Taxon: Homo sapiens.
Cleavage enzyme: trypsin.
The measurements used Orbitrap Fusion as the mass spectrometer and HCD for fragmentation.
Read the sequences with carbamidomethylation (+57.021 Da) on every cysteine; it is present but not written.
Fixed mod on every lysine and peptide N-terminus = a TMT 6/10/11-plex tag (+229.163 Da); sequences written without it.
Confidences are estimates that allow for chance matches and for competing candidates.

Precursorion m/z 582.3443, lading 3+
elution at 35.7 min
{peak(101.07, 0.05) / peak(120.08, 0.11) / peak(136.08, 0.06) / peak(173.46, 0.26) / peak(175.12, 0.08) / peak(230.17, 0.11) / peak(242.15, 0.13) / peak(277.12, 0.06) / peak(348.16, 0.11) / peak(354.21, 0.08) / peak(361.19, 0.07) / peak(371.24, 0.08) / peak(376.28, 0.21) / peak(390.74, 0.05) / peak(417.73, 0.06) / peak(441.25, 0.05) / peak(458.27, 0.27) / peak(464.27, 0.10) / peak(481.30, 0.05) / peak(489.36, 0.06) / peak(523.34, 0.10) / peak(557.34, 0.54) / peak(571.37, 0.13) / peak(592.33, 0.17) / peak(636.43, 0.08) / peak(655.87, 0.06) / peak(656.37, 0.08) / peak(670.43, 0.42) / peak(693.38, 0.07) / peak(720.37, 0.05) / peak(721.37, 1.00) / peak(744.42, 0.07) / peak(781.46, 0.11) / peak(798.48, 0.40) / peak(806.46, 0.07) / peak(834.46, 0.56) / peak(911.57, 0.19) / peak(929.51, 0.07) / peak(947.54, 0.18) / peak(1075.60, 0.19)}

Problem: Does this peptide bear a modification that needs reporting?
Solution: No modifications to list.

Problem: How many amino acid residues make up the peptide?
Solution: 13 residues long.

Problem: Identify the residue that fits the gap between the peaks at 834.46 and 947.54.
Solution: The observed gap, 113.08, agrees with the residue mass of leucine or isoleucine (L/I), 113.08.

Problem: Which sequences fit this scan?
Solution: SFQEILQIVSPVR (prob. 0.99)

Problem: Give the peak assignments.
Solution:
101.07 → Q immonium
120.08 → F immonium
175.12 → y1+
230.17 → cleaved tag
242.15 → internal LQ
354.21 → y3-NH3+
371.24 → y3+
390.74 → y7-H2O++
441.25 → y4-NH3+
458.27 → y4+
464.27 → b2+
557.34 → y5+
592.33 → b3+
670.43 → y6+
693.38 → a4+
721.37 → b4+
781.46 → y7-NH3+
798.48 → y7+
806.46 → a5+
834.46 → b5+
911.57 → y8+
947.54 → b6+
1075.60 → b7+

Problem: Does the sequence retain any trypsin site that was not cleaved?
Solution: None were missed.

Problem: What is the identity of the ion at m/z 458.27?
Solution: m/z: 458.27 | Ion: y4+ | Description: the last 4 residues (SPVR), charge 1+